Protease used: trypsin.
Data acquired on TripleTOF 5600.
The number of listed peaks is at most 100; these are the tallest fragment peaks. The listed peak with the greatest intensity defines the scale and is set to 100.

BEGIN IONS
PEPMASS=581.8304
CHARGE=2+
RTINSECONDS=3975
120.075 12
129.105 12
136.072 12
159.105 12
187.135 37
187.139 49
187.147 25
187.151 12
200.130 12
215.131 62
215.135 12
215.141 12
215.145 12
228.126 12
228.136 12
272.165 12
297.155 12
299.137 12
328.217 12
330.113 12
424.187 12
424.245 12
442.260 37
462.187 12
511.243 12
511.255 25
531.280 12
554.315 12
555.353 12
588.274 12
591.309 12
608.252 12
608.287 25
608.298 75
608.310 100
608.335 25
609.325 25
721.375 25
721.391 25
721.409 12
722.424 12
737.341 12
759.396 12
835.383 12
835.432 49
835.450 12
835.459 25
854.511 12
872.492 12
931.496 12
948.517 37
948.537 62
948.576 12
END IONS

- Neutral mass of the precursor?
  1161.646 Da, from (m/z − 1.00728) × 2.

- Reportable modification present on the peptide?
  No reportable modification.

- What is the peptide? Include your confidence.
  TLLNIPSNYK
Match confidence: 0.99

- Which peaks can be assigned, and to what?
  a2: 187.147
b2: 215.141
int. PSN: 299.137
b3: 328.217
b4: 442.260
y4: 511.255
b5: 555.353
y5: 608.310
y6: 721.391
y7: 835.432
b8-H2O: 835.459
y8-NH3: 931.496
y8: 948.517

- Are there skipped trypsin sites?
  It has none.